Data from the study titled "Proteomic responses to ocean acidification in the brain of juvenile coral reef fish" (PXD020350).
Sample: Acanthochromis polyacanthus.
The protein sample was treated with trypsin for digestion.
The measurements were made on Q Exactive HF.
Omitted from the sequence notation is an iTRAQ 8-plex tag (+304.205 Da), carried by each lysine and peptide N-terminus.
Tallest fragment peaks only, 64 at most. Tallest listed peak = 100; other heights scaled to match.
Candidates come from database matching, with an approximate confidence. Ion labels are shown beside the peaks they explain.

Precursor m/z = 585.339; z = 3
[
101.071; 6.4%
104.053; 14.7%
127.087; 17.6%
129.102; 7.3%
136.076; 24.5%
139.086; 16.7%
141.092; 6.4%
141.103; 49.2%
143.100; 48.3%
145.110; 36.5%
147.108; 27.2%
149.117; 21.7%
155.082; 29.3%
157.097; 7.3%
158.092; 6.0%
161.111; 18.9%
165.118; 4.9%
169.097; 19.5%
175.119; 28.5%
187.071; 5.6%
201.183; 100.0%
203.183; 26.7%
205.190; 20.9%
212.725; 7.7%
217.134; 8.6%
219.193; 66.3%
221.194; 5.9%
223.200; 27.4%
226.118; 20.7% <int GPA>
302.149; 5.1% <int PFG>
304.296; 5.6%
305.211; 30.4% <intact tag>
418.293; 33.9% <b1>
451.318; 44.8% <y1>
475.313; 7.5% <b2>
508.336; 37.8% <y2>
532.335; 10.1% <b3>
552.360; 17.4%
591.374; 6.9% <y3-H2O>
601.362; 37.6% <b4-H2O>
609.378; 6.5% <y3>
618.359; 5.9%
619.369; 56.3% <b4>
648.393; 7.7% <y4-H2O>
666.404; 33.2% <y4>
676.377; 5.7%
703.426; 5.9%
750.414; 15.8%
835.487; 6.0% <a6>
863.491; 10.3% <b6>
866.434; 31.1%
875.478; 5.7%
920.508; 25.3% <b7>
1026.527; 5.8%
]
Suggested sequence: LGGSPFGPAGTGK (confidence 0.99)
Elemental formula: C65[13C]14H128N20[15N]2O22; Calculated monoisotopic mass: 1752.9984 Da; Backbone bonds with an ion: 10 of 12; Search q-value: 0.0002; Protein match: Cytoplasmic dynein 1 heavy chain 1 (A0A3Q1GM75); Residues whose order the peaks leave open: P5-F6, P8-A9